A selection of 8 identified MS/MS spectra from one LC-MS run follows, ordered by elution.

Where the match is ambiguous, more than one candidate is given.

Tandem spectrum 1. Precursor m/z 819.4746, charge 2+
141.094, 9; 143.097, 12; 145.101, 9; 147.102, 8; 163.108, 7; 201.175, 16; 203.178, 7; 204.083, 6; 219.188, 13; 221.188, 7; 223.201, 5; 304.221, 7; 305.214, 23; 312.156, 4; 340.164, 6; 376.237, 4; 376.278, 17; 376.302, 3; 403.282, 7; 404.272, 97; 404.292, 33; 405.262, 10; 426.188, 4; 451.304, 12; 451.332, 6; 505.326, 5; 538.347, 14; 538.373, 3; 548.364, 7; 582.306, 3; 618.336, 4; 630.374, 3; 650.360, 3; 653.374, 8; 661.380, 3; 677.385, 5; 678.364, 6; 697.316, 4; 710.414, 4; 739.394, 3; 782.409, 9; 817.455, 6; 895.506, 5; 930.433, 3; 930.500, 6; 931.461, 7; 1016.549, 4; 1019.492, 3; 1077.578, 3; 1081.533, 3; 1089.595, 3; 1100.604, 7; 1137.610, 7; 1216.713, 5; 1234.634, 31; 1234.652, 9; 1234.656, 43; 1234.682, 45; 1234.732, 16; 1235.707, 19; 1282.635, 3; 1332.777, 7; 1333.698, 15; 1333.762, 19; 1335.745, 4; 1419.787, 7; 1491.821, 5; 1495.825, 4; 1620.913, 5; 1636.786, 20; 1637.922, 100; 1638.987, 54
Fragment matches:
1637.92 → p
1234.66 → y9
305.21 → whole tag
538.35 → y2
782.41 → y4
653.37 → y3
1100.60 → b8
1137.61 → y8
895.51 → y5
Likeliest peptide: (+304.21)-VPGGQLEDSK(+304.21), highly likely, 90%
PTMs: an iTRAQ 8-plex tag on the N-terminus and an iTRAQ 8-plex tag on K10; Calculated monoisotopic mass: 1636.9246 Da

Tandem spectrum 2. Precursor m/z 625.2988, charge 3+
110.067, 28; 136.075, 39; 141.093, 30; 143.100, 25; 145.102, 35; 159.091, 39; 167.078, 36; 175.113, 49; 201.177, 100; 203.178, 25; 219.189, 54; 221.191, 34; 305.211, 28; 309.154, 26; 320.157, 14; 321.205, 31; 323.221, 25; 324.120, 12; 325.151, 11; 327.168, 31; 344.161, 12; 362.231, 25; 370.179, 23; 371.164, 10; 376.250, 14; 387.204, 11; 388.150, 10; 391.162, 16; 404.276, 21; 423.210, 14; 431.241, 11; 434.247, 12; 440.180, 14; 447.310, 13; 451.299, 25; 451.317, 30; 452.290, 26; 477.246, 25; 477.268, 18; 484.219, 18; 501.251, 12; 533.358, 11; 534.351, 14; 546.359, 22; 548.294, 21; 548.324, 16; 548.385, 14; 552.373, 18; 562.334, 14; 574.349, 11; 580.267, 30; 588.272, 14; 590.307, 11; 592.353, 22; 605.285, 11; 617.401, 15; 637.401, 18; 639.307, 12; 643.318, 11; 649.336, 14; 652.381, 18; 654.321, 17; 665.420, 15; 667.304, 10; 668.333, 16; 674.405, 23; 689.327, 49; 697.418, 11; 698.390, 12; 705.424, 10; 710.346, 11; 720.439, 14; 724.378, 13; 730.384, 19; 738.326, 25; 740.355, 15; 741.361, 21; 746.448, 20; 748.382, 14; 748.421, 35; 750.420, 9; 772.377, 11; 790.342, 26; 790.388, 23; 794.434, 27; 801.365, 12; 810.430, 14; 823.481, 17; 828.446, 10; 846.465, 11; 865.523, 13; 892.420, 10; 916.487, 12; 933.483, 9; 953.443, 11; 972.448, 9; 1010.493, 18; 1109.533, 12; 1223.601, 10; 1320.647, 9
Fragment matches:
689.33 → y6
136.08 → imm Y
790.39 → y7
370.18 → y3-NH3
484.22 → y4-NH3
588.27 → y5
1109.53 → y10
501.25 → y4
387.20 → y3
953.44 → y8
325.15 → b3
772.38 → y7-H2O
1223.60 → y11
1320.65 → y12
Likeliest peptide: (+42.01)-ANPTQPNVGYTTSNPDR, highly likely, 90%
PTMs: acetylation on the N-terminus; Calculated monoisotopic mass: 1872.8602 Da; Protein match: Protein transport protein SEC23 (Ahy_A06g027202, A0A445CMW6); Protein positions: 2-18

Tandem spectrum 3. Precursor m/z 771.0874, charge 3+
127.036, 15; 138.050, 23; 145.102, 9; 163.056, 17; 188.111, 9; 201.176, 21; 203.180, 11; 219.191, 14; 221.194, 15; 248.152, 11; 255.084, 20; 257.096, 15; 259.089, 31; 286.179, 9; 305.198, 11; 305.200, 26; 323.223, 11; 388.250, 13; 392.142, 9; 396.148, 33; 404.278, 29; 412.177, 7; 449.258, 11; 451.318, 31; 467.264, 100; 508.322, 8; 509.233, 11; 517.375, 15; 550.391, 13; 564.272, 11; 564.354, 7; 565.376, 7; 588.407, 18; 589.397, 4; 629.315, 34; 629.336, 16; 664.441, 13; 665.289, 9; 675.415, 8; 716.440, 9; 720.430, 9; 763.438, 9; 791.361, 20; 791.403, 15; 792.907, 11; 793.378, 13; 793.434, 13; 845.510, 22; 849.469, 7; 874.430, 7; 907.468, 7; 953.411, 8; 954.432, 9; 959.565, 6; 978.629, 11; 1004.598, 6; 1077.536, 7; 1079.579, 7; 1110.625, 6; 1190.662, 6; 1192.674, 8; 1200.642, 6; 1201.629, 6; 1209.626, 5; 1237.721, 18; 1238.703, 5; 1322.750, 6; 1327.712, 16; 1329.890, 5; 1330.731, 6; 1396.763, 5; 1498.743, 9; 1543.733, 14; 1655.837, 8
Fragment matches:
451.32 → y1
404.28 → b1
845.51 → b5
588.41 → b3
517.38 → b2
664.44 → y3
565.38 → y2
959.57 → b6
Likeliest peptide: (+304.21)-VLAQENQENSTEVNK(+304.21), highly likely, 90%
PTMs: an iTRAQ 8-plex tag on the N-terminus and an iTRAQ 8-plex tag on K15; Calculated monoisotopic mass: 2310.2277 Da

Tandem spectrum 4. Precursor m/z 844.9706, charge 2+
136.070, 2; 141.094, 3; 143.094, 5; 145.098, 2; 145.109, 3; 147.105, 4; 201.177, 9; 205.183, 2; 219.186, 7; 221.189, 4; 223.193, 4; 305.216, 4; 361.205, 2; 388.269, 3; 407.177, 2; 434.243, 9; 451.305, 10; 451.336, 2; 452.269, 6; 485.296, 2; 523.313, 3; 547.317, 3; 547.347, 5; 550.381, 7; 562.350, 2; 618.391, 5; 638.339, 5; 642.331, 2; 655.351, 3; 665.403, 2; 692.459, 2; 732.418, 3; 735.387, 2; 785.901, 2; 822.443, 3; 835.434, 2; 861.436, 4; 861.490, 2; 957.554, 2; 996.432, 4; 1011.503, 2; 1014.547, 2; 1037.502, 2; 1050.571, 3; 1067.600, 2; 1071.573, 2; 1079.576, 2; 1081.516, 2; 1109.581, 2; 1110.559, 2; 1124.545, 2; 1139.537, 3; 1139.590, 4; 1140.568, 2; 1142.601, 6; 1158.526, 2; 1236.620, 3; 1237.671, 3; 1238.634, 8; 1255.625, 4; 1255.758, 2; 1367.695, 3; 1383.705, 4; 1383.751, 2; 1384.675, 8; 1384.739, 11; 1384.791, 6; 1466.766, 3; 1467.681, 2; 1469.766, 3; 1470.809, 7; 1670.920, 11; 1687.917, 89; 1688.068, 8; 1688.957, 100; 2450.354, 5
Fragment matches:
1238.63 → b8
550.38 → y2
1142.60 → y7
547.35 → b2
1139.54 → b7
1237.67 → y8-H2O
732.42 → b4
1071.57 → y6
665.40 → y3
Likeliest peptide: (+304.21)-EIANEYDVK(+304.21), highly likely, 90%
PTMs: an iTRAQ 8-plex tag on the N-terminus and an iTRAQ 8-plex tag on K9; Calculated monoisotopic mass: 1687.9242 Da; Protein match: Protein disulfide-isomerase (Ahy_A07g033739, A0A445C9Y8); Protein positions: 101-109

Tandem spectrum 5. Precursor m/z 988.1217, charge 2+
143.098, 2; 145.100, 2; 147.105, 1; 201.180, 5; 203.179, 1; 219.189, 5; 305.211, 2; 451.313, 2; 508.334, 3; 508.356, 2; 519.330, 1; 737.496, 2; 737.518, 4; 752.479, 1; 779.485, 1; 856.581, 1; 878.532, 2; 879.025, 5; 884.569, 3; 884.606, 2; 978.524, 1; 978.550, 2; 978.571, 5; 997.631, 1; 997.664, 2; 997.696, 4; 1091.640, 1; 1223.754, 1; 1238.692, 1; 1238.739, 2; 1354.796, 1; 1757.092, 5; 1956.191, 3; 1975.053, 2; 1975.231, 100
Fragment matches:
737.52 → b1
884.57 → b2
508.33 → y2
978.55 → y6
305.21 → whole tag
451.31 → y1
997.66 → b3
752.48 → y4
1223.75 → b5
1091.64 → y7
1354.80 → b6
856.58 → a2
1238.69 → y8
Likeliest peptide: (+304.21)-K(+304.21)FIPEMIGK(+304.21), highly likely, 90%
PTMs: an iTRAQ 8-plex tag on the N-terminus, an iTRAQ 8-plex tag on K1 and an iTRAQ 8-plex tag on K9; Calculated monoisotopic mass: 1974.2104 Da

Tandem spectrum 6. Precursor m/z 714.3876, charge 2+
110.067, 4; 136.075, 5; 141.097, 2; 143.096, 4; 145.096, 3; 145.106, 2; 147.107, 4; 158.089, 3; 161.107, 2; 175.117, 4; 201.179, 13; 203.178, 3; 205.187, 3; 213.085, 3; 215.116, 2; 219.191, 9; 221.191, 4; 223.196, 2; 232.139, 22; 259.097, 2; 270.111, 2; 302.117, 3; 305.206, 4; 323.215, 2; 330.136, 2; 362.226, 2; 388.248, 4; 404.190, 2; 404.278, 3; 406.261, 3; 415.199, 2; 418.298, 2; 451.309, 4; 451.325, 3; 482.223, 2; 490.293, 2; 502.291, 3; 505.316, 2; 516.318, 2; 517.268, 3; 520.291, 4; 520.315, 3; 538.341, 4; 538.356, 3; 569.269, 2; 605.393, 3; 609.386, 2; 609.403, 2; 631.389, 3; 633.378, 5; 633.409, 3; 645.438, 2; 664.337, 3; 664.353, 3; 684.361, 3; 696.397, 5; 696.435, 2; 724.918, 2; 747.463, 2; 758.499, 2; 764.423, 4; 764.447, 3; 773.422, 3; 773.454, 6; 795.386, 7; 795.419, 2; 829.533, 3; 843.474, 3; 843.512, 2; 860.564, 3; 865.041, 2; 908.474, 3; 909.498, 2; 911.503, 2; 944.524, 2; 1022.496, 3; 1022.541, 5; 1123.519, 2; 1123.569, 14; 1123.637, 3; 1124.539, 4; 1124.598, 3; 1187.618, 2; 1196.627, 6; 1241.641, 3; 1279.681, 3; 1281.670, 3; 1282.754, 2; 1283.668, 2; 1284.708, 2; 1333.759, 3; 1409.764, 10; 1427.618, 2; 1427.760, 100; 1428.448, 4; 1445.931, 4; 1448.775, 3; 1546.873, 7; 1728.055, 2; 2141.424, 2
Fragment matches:
1427.76 → p
232.14 → y2
795.39 → y7
1196.63 → b8
633.38 → b3
175.12 → y1
764.42 → b4
605.39 → a3
517.27 → y5
664.34 → y6
1022.50 → y9
406.26 → b1
908.47 → y8
502.29 → b2-H2O
404.19 → y4
215.12 → y2-NH3
911.50 → b5
330.14 → y3-NH3
Likeliest peptide: (+304.21)-TNIMFLGDGR, highly likely, 90%; alternatively (+304.21)-TNIMFIGDGR, less likely, 10%
I/L variants: identical fragment masses.
PTMs: an iTRAQ 8-plex tag on the N-terminus; Calculated monoisotopic mass: 1426.7545 Da

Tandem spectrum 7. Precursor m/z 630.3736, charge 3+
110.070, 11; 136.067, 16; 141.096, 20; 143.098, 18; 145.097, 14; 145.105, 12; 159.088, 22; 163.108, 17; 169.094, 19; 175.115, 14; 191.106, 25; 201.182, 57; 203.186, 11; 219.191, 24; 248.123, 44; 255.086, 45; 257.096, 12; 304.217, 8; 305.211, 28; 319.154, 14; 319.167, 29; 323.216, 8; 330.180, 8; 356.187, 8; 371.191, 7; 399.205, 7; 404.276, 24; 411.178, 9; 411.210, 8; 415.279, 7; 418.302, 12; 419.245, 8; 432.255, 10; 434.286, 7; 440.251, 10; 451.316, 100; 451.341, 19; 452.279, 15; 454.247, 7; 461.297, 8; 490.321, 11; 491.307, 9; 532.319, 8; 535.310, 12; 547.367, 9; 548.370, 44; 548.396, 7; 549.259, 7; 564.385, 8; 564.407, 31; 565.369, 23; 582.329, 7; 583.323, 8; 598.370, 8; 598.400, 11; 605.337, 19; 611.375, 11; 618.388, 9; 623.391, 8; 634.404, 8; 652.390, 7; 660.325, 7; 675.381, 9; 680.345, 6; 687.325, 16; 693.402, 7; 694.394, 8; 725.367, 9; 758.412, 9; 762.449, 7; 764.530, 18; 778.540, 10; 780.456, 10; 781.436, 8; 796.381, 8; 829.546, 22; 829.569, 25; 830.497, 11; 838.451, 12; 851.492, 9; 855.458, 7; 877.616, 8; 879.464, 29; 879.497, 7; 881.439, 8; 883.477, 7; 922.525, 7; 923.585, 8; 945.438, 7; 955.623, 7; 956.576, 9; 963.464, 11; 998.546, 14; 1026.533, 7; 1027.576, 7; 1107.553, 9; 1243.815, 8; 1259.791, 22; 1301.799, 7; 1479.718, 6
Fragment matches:
451.32 → y1
564.41 → y2
879.46 → b6
404.28 → b1
764.53 → y4
547.37 → y2-NH3
675.38 → b4-H2O
693.40 → b4
434.29 → y1-NH3
1026.53 → b7
Likeliest peptide: (+304.21)-VMASEGFVTVLK(+304.21), almost certain, 99%
PTMs: an iTRAQ 8-plex tag on the N-terminus and an iTRAQ 8-plex tag on K12; Calculated monoisotopic mass: 1888.0953 Da

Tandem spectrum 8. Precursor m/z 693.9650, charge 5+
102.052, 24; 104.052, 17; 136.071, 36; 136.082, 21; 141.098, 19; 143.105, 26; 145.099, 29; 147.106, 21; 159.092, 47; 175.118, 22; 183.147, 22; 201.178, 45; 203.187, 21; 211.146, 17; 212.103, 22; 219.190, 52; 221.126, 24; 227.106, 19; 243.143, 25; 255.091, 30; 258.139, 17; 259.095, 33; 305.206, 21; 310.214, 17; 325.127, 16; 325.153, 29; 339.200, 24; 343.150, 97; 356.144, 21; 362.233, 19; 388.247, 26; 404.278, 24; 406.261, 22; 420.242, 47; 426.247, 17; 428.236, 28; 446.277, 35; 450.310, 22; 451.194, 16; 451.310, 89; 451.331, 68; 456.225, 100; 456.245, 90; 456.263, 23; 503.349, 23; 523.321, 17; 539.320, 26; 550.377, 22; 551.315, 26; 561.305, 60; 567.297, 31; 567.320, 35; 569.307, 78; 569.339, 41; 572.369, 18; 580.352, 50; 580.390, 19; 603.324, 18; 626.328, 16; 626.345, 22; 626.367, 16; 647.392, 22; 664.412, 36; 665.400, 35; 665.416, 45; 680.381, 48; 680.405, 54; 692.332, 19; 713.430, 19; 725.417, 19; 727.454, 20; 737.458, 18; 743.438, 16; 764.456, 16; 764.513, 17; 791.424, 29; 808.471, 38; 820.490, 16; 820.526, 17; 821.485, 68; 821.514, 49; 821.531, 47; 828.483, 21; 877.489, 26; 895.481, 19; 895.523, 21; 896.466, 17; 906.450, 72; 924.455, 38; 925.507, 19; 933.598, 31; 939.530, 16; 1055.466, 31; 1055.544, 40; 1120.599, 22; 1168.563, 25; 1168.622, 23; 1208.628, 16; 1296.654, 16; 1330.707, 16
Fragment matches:
451.31 → y1
580.35 → y2
680.38 → b3
420.24 → b1
136.07 → imm Y
567.30 → b2
791.42 → b4-NH3
102.05 → imm E
828.48 → y4
305.21 → whole tag
895.48 → b5
104.05 → imm M
1330.71 → b9
Likeliest peptide: (+304.21)-DFLQSPLQPLMDNLEAQTYETFEK(+304.21), highly likely, 90%
PTMs: an iTRAQ 8-plex tag on the N-terminus and an iTRAQ 8-plex tag on K24; Calculated monoisotopic mass: 3464.7635 Da

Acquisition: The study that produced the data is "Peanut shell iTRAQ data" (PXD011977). The sample was sourced from Arachis hypogaea. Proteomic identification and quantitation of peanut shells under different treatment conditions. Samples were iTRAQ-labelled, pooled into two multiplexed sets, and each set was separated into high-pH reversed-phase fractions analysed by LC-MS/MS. Enzymatic digestion was performed using trypsin. The instrument used was TripleTOF 5600.